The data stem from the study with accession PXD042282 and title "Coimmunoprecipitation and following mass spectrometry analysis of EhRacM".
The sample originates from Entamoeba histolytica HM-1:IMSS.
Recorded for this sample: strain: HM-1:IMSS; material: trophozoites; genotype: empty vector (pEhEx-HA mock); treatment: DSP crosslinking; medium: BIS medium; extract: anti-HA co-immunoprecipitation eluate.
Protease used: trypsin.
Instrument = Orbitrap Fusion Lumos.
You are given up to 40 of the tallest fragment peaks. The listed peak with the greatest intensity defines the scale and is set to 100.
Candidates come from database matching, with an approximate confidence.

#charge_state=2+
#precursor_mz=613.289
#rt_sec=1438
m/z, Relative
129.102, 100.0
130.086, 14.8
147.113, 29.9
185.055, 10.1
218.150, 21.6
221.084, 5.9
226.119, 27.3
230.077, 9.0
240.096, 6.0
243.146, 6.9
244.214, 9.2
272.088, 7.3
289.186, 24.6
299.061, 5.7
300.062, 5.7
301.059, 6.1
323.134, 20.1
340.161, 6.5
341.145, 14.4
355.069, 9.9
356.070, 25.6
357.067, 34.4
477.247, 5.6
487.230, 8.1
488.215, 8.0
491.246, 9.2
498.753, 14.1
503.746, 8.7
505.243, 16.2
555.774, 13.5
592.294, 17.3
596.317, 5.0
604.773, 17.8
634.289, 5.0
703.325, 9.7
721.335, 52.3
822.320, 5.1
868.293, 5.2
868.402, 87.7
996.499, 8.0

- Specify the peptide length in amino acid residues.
  Its length is 11 residues.

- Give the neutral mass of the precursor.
  1224.563 Da, where the mass equals 2 times (m/z − 1.00728).

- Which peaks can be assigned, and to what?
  [(147.113, "y1 +K"), (218.150, "y2 +A"), (289.186, "y3 +A"), (491.246, "y5 +SD"), (592.294, "y6 +T"), (721.335, "y7 +E"), (868.402, "y8 +F"), (996.499, "y9 +K"), (498.753, "y9^2+"), (555.774, "y10^2+ +N"), (230.077, "b2 +DN"), (505.243, "b4 +KF"), (634.289, "b5 +E"), (129.102, "y1-H2O"), (130.086, "y1-NH3"), (703.325, "y7-H2O"), (340.161, "b3-H2O"), (341.145, "b3-NH3"), (487.230, "b4-H2O"), (488.215, "b4-NH3"), (477.247, "a4"), (604.773, "parent-NH3^2+"), (243.146, "int NK")]

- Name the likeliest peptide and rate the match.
  DNKFETSDAAK
Probability: 99%
Other candidates: -

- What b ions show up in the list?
  b2, b4 and b5.